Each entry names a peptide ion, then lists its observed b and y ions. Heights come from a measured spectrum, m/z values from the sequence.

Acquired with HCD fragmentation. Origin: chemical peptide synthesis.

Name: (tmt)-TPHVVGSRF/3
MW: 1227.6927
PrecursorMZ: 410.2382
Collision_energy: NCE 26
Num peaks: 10
283.168 57 b3++
331.218 11 b1
332.703 13 b4++
382.237 2 b5++
409.219 1 y3
428.271 4 b2
449.748 1 y8++
466.241 31 y4
565.309 100 y5
664.378 27 y6

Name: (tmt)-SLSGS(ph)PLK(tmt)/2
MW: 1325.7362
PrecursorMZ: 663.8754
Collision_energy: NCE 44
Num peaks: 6
317.202 65 b1
376.276 100 y1
430.286 32 b2
517.318 20 b3
574.340 17 b4
586.413 33 y3

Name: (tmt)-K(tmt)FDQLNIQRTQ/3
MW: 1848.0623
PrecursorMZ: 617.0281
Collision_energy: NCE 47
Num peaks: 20
147.076 12 y1
248.124 9 y2
294.218 8 b1++
367.752 4 b2++
404.225 6 y3
425.265 100 b3++
489.295 34 b4++
532.284 5 y4
545.837 15 b5++
587.428 4 b1
602.858 22 b6++
645.368 5 y5
759.411 8 y6
849.523 6 b3
872.495 9 y7
977.582 4 b4
1000.553 11 y8
1115.580 1 y9
1204.709 2 b6
1262.649 2 y10

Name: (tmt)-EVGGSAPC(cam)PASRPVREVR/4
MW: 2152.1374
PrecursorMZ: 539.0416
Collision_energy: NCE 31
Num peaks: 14
175.119 75 y1
202.119 2 y3++
274.187 100 y2
359.213 75 b1
378.230 13 y6++
389.563 53 y10+++
403.230 13 y3
442.907 21 y11+++
458.281 67 b2
475.258 100 y12+++
498.937 11 y13+++
499.796 4 y8++
515.303 47 b3
535.315 17 y9++

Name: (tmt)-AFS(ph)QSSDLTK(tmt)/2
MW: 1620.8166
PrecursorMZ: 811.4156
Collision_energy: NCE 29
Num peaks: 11
301.207 65 b1
376.276 52 y1
448.276 39 b2
477.323 29 y2
590.407 100 y3
705.434 15 y4
792.466 24 y5
879.498 31 y6
1007.557 21 y7
1032.424 15 b7
1174.555 7 y8

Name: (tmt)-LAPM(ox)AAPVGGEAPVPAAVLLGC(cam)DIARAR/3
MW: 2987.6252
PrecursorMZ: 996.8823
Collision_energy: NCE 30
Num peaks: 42
175.119 9 y1
246.156 3 y2
293.693 30 y5++
343.254 34 b1
351.206 3 y6++
414.291 82 b2
459.732 3 y8++
511.344 1 b3
516.274 1 y9++
572.816 3 y10++
586.378 15 y5
622.351 1 y11++
657.869 1 y12++
658.380 4 b4
701.405 3 y6
729.417 10 b5
741.914 21 y14++
800.454 48 b6
839.975 16 y16++
875.493 42 y17++
918.457 6 y8
940.015 1 y18++
968.525 6 y19++
1031.542 3 y9
1046.570 4 y21++
1053.596 3 b9
1095.097 100 y22++
1110.618 1 b10
1130.615 21 y23++
1144.625 4 y10
1166.134 12 y24++
1239.661 16 b11
1243.694 4 y11
1288.178 88 y26++
1310.698 16 b12
1323.696 27 y27++
1372.245 3 b26++
1385.768 12 y13
1407.750 7 b13
1482.821 12 y14
1506.819 12 b14
1678.942 3 y16

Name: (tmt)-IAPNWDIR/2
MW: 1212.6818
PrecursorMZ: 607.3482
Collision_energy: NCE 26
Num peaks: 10
175.119 8 y1
288.203 100 y2
343.254 10 b1
414.291 14 b2
625.387 3 b4
800.405 7 y6
811.466 2 b5
871.442 9 y7
926.493 83 b6
1039.577 4 b7

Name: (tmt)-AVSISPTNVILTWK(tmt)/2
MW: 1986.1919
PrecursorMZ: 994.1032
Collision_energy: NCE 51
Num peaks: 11
301.207 100 b1
376.276 18 y1
400.276 64 b2
487.308 78 b3
562.355 9 y2
600.392 20 b4
663.403 4 y3
687.424 24 b5
776.487 1 y4
885.524 2 b7
999.567 5 b8